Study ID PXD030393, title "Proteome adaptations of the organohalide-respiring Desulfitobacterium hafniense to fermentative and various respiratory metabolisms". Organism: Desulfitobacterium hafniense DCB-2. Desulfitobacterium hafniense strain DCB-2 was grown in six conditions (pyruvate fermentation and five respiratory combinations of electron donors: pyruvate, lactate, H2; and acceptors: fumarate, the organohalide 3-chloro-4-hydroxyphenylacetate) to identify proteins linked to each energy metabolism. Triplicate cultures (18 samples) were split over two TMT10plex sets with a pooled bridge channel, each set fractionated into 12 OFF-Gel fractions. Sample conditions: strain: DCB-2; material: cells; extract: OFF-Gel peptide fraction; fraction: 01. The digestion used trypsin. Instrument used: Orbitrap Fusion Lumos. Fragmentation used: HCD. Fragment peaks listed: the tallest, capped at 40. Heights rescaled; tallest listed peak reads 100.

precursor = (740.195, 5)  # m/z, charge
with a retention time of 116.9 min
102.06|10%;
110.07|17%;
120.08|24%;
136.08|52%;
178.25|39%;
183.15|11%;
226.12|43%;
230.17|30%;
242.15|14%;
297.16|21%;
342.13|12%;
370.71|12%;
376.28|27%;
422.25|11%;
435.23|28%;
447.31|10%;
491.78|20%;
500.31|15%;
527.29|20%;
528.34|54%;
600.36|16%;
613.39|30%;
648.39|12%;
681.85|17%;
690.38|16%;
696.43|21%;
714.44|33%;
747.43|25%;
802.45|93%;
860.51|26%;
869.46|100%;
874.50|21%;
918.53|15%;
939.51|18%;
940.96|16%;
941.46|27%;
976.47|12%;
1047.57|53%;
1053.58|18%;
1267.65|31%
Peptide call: [TMT6plex]-ALNPDEIALLAGLPQAPSGYNPYYHPEEAK[TMT6plex], probable
Calculated mass: 3695.9241 Da
Matched intensity: 55%
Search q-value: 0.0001
From protein: Penicillin-binding protein 1A (Dhaf_0235, B8G0N4)
Location: 211-240
Observed mass: 3695.939 Da
Fragment ions:
m/z 102.06: imm. E
m/z 110.07: imm. H
m/z 136.08: imm. Y
m/z 226.12: PQ internal
m/z 230.17: intact tag
m/z 242.15: LAG internal
m/z 297.16: PQA internal
m/z 342.13: PDE internal
m/z 376.28: y1
m/z 447.31: y2
m/z 528.34: b3
m/z 681.85: y9²⁺
m/z 802.45: y5
m/z 869.46: b6
m/z 939.51: y6
m/z 940.96: y14²⁺
m/z 941.46: y14²⁺ iso1
m/z 976.47: y15²⁺
m/z 1053.58: b8